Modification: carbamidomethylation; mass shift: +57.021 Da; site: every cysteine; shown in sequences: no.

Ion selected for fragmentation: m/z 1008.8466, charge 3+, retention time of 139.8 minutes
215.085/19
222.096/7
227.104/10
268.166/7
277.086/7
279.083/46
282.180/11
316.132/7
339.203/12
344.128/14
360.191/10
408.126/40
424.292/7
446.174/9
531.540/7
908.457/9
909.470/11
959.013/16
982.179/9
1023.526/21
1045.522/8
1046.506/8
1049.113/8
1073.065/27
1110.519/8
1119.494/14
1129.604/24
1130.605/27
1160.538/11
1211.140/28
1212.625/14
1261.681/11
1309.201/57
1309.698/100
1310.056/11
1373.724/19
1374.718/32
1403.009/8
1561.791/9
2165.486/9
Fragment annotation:
215.085	b2-CH4SO+
227.104	internal EP
277.086	internal M(+15.99)E
279.083	b2+
344.128	b3-CH4SO+
360.191	internal PVY
408.126	b3+
909.470	y17++
959.013	y18++
1023.526	y19++
1073.065	y20++
1129.604	y21++
1211.140	y22++
1309.201	y24++
1309.698	y24++ iso1
1373.724	y25++
Likeliest peptide: MM(+15.99)EPVYLVEVQCPASAVGGIYGVLNRR
Assignment confidence: possible
Alternative assignments: M(+15.99)MEPVYLVEVQCPASAVGGIYGVLNRR - unlikely

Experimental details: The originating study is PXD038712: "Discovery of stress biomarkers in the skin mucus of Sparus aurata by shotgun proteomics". Organism(s): Sparus aurata. Digestion: trypsin. Spectra from Q Exactive.